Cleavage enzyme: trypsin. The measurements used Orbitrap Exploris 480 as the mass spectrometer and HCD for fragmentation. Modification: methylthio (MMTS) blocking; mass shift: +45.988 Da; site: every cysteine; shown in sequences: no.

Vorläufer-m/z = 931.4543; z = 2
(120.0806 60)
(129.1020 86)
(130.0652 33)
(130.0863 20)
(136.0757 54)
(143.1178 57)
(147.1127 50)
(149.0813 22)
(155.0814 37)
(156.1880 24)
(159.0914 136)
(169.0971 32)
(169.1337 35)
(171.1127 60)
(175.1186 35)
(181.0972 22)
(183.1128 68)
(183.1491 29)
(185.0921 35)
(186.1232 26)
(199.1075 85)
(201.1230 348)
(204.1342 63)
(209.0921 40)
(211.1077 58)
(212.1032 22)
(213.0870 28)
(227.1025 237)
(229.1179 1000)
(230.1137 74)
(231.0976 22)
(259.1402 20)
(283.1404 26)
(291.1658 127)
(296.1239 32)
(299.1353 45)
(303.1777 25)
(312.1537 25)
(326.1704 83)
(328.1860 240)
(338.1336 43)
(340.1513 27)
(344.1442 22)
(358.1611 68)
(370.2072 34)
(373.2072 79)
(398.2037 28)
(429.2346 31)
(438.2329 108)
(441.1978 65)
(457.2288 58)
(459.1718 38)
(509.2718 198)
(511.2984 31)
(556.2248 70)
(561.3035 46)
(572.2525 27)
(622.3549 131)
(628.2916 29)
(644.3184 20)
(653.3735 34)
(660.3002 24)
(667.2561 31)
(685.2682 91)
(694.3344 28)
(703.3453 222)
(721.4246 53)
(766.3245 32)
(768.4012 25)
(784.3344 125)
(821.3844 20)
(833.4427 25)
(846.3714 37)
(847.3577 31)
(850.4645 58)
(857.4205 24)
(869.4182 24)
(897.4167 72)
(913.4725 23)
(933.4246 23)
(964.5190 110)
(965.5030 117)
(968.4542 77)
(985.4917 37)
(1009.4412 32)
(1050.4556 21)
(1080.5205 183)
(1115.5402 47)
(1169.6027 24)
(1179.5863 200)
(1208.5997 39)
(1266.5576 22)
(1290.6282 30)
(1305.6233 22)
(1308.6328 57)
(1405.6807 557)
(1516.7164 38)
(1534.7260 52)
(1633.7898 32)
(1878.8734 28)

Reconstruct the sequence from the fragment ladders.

The precursor at m/z 931.4543 with charge 2+ has a neutral mass of 1860.894 Da.

y fragments, read from the C-terminus, starting with one water and one proton (19.018):
y1 147.1127: +128.0949 = K
y2 204.1342: +57.0215 = G
y3 291.1658: +87.0316 = S
y4 438.2329: +147.0671 = F
y5 509.2718: +71.0389 = A
y6 622.3549: +113.0831 = L/I
y7 721.4246: +99.0697 = V
y8 850.4645: +129.0399 = E
y10 1080.5205: +230.0560 = maybe D + D
y11 1179.5863: +99.0658 = V
y12 1308.6328: +129.0465 = E
y13 1405.6807: +97.0479 = P
y14 1534.7260: +129.0453 = E
y15 1633.7898: +99.0638 = V
Spacing between the final y ion and MH+: 228.11 = a gap (could be D + L/I, or E + V, or M + P, in either order)

b ladder, read from the N-terminal end, beginning with a proton (1.007):
b2 229.1179: +228.1106 = a gap (could be D + L/I, or E + V, or M + P, in either order)
b3 328.1860: +99.0681 = V
b4 457.2288: +129.0428 = E
b ion 897.4167: +440.1879 = a gap that this step does not resolve

b 897.4167 plus y 1080.5205 differs from the neutral mass plus two protons by 115.03 = D
b 897.4167 plus y 850.4645 differs from the neutral mass plus two protons by 115.03 = D

Sequence with mass gaps: [gap 228.1106]VEPEVDDEVLAFSGK. L stands for leucine or isoleucine, which have the same mass.

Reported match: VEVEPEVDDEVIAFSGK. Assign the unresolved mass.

Gap 228.1106 -> VE (228.111)
Total: 1860.899 Da calculated, 1860.894 Da from the precursor.

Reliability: very high
Peak annotations: 147.1127: y1, 204.1342: y2, 291.1658: y3, 438.2329: y4, 509.2718: y5, 622.3549: y6, 721.4246: y7, 850.4645: y8, 1080.5205: y10, 1179.5863: y11, 1308.6328: y12, 1405.6807: y13, 703.3453: y13++, 1534.7260: y14, 1633.7898: y15, 229.1179: b2, 328.1860: b3, 457.2288: b4, 897.4167: b8, 129.1020: y1-H2O, 130.0863: y1-NH3, 186.1232: y2-H2O, 833.4427: y8-NH3, 1290.6282: y12-H2O, 694.3344: y13-H2O++, 1516.7164: y14-H2O, 211.1077: b2-H2O, 201.1230: a2, 429.2346: a4, 869.4182: a8, 199.1075: EP-CO internal, 209.0921: EP-H2O internal, 227.1025: EP internal, 326.1704: VEP internal, 340.1513: EVE-H2O internal, 344.1442: EVD internal, 358.1611: EVE internal, 441.1978: PEVD internal, 459.1718: EVDD internal, 556.2248: PEVDD internal, 685.2682: PEVDDE internal, 120.0806: imm F